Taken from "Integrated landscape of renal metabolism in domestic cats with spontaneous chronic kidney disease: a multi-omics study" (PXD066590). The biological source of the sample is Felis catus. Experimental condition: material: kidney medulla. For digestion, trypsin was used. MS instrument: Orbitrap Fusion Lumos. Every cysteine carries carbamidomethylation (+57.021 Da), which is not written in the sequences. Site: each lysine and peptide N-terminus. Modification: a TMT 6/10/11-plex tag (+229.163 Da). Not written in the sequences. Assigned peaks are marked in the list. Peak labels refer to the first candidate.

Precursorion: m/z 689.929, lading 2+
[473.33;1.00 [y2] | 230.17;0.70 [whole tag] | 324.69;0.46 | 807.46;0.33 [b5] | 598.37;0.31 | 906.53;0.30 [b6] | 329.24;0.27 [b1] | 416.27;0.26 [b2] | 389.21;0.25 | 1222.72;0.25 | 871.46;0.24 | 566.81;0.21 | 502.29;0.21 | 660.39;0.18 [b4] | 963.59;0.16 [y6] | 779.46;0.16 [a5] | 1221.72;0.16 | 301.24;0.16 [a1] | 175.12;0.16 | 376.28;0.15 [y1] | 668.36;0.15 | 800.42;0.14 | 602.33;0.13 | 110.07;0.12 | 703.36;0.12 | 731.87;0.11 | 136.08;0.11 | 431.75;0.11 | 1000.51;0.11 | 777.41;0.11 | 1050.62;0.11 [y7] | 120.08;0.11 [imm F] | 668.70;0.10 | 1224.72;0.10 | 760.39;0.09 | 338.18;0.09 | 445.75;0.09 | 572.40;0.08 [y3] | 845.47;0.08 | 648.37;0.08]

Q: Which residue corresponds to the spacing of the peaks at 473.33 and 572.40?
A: For a gap of 99.07, the match is valine (V), with residue mass 99.07.

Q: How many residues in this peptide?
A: 8 amino acid residues.

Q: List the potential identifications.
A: VSPFFVPK
Estimated confidence: 0.99

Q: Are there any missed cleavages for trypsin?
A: No, none.

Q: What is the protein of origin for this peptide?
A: 3-oxoacyl-[acyl-carrier-protein] synthase, mitochondrial (OXSM, A0ABI7X152), residues 176 to 183.

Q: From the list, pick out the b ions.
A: b1, b2, b4, b5 and b6.

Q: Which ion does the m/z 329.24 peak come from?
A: Identity of m/z 329.24: b1 - the first residue (V), charge 1+.